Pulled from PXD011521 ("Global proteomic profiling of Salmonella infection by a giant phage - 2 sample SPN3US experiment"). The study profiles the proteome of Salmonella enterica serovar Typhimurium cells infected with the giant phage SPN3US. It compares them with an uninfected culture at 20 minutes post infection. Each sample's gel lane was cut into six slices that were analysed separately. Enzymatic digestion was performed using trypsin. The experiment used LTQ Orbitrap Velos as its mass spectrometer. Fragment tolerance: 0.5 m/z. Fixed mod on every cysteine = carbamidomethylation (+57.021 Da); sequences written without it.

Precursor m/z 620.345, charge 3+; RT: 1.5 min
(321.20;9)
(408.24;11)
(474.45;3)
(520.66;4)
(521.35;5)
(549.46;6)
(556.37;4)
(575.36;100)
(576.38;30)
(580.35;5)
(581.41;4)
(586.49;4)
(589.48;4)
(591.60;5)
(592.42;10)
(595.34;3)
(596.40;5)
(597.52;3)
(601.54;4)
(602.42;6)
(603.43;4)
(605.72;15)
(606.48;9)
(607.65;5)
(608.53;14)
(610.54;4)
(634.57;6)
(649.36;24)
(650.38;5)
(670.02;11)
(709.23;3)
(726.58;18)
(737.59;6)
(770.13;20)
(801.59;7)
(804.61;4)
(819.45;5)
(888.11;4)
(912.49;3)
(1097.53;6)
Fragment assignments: 321.20 -> y_3; 408.24 -> y_4; 474.45 -> y_11++; 521.35 -> y_5; 549.46 -> b_14++; 556.37 -> b_7; 575.36 -> y_6-NH3; 576.38 -> y_6-NH3 iso1; 580.35 -> y_13++; 592.42 -> y_6; 595.34 -> b_8-H2O; 605.72 -> b_15++; 634.57 -> b_16++; 649.36 -> y_7; 650.38 -> y_7 iso1; 670.02 -> b_17++; 726.58 -> b_18++; 737.59 -> y_17++; 770.13 -> b_19++; 804.61 -> b_20-H2O++; 819.45 -> y_9; 912.49 -> b_11; 1097.53 -> b_14
Rank 1: SGIGAGIGSLVGAGIGALSSSK
Confidence: confident, 99%
PTMs: none | Theoretical neutral mass: 1858.0160 Da | Share of listed intensity explained: 78% | Bonds covered: 11 of 21 | Precursor neutral mass: 1858.013 Da | Order not fixed by the main ion series: S1-A5, G6-I7, G8-S9, L10-V11, G12-A13, S20-K22